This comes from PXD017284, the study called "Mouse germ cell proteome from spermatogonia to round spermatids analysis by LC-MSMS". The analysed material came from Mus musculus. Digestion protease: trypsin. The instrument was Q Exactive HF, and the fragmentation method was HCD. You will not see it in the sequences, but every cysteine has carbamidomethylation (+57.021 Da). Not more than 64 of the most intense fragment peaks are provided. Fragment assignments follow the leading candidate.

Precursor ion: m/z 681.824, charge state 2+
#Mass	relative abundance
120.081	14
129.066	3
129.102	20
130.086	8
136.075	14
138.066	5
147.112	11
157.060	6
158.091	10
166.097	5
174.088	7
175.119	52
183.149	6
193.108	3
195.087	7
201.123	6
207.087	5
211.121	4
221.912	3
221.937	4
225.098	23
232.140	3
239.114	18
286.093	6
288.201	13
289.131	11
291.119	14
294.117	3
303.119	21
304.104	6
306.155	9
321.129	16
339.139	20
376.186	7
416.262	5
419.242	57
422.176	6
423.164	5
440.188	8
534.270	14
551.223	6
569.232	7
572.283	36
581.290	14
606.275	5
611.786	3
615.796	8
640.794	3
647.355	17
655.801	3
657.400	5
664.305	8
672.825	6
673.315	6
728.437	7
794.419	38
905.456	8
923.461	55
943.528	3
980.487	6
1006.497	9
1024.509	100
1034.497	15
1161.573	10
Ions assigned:
y1 +R: 175.12
y2 +M: 306.16
y3 +I: 419.24
y4 +D: 534.27
y5 +L: 647.36
y6 +F: 794.42
y7 +E: 923.46
y8 +T: 1024.51
y9 +H: 1161.57
y9^2: 581.29
b3 +NSH: 339.14
b4 +T: 440.19
b5 +E: 569.23
y1-NH3: 158.09
y2-NH3: 289.13
y7-H2O: 905.46
y8-H2O: 1006.50
y9-H2O^2: 572.28
y10-H2O^2: 615.80
b3-H2O: 321.13
b4-H2O: 422.18
b4-NH3: 423.16
b5-H2O: 551.22
a2: 174.09
parent-H2O^2: 672.83
parent-NH3^2: 673.32
int SH-H2O: 207.09
int SH: 225.10
int HT: 239.11
int FLD: 376.19
imm. F: 120.08
Shortlist:
#1 NSHTEFLDIMR (99%)
Modifications: none; Calculated mass: 1361.6398 Da; Explained intensity: 72%; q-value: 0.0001; Protein: Deoxyribonuclease TATDN1 (Tatdn1, Q6P8M1); Residues: 152-162; Organism: Mus musculus; Precursor neutral mass: 1361.633 Da
Further peaks fit a co-eluting peptide: GEKELEPITTSQALQIAGR/3 at m/z 681.03, with y2 232.14, y4 416.26, y6 657.40, y7 728.44, y9 943.53